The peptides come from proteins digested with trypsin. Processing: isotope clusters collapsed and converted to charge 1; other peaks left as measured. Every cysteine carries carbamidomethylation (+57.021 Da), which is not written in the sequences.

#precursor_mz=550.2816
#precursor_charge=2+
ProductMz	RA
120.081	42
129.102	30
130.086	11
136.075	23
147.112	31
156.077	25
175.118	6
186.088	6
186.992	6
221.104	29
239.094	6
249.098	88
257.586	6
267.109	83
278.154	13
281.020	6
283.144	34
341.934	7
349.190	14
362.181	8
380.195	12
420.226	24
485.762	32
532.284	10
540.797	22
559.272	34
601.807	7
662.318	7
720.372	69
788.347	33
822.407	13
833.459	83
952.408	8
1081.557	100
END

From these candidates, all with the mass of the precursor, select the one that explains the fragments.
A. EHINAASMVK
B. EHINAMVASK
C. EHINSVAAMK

EHINSVAAMK, listed as C. The matched b and y ions number 8 for A, 7 for B and 10 for C.

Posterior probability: 99%
Assigned peaks: 129.102 y1-18; 130.086 y1-17; 147.112 y1; 249.098 b2-18; 267.109 b2; 278.154 y2; 349.190 y3; 362.181 b3-18; 380.195 b3; 420.226 y4; 485.762 y9^2+; 662.318 b6-18; 720.372 y7; 822.407 b8; 833.459 y8